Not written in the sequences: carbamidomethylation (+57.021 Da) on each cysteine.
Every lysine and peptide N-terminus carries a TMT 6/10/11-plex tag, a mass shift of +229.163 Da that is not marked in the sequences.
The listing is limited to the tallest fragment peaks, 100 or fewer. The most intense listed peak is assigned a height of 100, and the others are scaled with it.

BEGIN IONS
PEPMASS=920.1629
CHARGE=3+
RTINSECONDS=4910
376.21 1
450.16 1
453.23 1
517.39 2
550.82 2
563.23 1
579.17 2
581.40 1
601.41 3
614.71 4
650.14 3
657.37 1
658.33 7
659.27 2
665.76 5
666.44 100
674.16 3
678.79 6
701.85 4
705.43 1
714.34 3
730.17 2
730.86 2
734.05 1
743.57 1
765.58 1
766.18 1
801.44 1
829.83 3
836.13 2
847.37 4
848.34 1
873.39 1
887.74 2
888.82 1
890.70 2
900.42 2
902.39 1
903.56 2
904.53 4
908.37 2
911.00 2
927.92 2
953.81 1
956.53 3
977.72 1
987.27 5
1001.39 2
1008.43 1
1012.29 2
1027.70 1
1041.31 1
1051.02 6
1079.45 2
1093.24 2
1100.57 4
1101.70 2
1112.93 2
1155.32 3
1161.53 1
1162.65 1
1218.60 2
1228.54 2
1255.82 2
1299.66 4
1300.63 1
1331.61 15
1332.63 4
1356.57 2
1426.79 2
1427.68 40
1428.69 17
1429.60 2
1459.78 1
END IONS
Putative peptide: GYP(+15.99)GNIGPVGAAGAP(+15.99)GP(+15.99)HGPVGPAGK [0.40]; else GYP(+15.99)GNIGPVGAAGAP(+15.99)GPHGP(+15.99)VGPAGK [0.35]; else other [0.25]
Assignments (top candidate):
666.44: y12++
1427.68: b14
1428.69: b14 iso1
1331.61: y12
658.33: y5
678.79: b13++
1051.02: b21++
701.85: y13++
847.37: b6
1332.63: y12 iso1
1299.66: b12
904.53: b7
1100.57: b9
714.34: b14++
956.53: y20++
829.83: y17++
601.41: y4
1228.54: b11
1101.70: b9 iso1
659.27: y5 iso1
848.34: b6 iso1
1300.63: b12 iso1

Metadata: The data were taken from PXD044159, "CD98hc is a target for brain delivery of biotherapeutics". The biological material was derived from Homo sapiens. For digestion, trypsin was used. Precursors were fragmented using CID; instrument: Orbitrap Fusion. Fragment masses are of low resolution, good to about 0.5 m/z.